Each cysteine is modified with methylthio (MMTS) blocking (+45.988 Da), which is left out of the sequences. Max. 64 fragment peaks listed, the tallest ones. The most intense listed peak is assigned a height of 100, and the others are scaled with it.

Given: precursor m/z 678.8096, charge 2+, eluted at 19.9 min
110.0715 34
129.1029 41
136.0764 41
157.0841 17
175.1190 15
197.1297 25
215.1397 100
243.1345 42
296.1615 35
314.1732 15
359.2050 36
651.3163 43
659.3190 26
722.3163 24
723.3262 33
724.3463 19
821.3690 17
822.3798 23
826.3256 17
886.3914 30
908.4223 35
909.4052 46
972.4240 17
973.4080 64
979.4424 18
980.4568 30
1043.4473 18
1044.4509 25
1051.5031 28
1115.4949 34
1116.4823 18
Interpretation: ELAASYDTM[+15.9949]PSR (99%)
Bond coverage: 6 of 11
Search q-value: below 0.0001
Ions assigned: 175.1190 = y1, 359.2050 = y3, 722.3163 = y6, 972.4240 = y8, 1043.4473 = y9, 243.1345 = b2, 314.1732 = b3, 296.1615 = b3-H2O, 215.1397 = a2, 136.0764 = imm. Y

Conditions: This one is from Saccharomyces cerevisiae. Conditions of this sample: material: mitochondria; method: Orbitrap Exploris 480, DDA positive mode. enzyme=trypsin.